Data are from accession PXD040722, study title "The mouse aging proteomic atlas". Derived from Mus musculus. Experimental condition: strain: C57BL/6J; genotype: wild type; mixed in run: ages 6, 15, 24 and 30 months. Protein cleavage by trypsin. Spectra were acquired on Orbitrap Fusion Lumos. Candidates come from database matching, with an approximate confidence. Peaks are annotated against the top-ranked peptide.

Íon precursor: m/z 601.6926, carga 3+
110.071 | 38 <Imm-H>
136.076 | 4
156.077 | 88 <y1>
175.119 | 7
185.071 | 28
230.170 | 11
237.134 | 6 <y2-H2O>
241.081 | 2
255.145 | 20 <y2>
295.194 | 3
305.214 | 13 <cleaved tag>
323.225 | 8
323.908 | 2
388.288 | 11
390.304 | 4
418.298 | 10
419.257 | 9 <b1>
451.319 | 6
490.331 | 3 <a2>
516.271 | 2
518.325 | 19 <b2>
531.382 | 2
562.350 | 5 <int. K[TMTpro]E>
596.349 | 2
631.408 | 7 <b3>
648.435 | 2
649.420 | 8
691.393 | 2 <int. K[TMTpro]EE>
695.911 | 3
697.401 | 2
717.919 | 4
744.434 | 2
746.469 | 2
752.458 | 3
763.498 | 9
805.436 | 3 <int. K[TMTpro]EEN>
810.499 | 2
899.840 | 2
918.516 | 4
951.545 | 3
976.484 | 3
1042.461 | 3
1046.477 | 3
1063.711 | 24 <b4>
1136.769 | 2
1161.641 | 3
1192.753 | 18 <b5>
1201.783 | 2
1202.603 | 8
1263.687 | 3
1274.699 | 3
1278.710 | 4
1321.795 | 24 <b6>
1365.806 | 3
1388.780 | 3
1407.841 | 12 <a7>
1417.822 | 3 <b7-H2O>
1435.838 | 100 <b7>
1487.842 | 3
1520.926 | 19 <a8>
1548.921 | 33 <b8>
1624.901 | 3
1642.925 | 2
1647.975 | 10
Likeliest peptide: [TMTpro]-NVLK[TMTpro]EENIVH
Assignment confidence: almost certain
Other contenders: none
Calculated mass: 1802.0547 Da
Bond coverage: 9 of 9
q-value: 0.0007
Protein match: Isoleucine--tRNA ligase, mitochondrial (Iars2, Q8BIJ6)
Protein positions: 452-461
Termini: one end was not made by the enzyme
Order not shown by the fragments: none